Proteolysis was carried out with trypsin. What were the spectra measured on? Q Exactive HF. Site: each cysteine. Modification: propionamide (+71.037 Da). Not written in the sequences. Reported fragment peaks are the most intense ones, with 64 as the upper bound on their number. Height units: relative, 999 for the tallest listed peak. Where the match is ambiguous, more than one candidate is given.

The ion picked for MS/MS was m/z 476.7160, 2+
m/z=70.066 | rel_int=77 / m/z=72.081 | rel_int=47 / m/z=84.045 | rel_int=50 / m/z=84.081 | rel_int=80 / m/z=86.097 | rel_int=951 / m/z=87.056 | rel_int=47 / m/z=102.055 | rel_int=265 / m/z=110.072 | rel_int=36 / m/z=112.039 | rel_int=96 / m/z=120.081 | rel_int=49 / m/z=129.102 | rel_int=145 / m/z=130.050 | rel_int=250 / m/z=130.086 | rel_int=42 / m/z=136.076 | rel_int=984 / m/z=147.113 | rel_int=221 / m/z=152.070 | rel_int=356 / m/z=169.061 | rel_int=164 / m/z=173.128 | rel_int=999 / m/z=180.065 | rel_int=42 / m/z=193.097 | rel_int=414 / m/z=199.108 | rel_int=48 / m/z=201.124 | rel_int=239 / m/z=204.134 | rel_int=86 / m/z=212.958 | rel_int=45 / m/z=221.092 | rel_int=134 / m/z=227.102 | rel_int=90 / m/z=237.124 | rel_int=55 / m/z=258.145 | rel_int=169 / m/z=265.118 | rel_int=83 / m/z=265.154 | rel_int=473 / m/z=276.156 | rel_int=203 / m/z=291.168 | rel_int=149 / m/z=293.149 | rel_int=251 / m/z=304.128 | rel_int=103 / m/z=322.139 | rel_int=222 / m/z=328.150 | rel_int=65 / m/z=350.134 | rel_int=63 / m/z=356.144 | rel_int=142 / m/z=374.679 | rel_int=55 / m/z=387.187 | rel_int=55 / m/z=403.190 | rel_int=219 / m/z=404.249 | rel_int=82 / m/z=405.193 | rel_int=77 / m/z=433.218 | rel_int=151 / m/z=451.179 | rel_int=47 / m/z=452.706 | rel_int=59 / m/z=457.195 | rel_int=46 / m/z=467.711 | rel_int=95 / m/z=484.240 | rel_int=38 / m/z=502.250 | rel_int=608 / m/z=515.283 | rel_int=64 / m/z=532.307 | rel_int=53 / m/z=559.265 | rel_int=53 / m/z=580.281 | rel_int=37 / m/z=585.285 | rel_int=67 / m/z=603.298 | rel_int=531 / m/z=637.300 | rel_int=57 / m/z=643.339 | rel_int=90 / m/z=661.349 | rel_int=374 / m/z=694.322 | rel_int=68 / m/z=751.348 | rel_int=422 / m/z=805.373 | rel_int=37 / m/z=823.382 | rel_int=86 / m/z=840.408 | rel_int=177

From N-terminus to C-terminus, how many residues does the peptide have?
It has 8 residues.

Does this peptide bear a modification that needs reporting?
Yes. On the peptide: acetylation on the N-terminus.

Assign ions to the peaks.
immonium P	70.066
immonium E-H2O	84.045
immonium K-NH3	84.081
a1	102.055
y1-H2O	129.102
b1	130.050
y1-NH3	130.086
immonium Y	136.076
y1	147.113
b2-H2O	169.061
int(GY-CO)	193.097
int(TP)	199.108
int(GY)	221.092
int(PE)	227.102
int(YT-CO)	237.124
y2-H2O	258.145
int(YT)	265.118
y2	276.156
y5-H2O(2+)	293.149
a3	322.139
int(TPE)	328.150
b3	350.134
int(PEE)	356.144
y6-H2O(2+)	374.679
y3-H2O	387.187
y7-H2O(2+)	403.190
b4	451.179
int(TPEE)	457.195
p-H2O(2+)	467.711
y4-H2O	484.240
y4	502.250
y5-H2O	585.285
y5	603.298
y7-H2O	805.373
y7	823.382

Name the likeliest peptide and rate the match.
{"(ac)-SGYTPEEK": "confident"}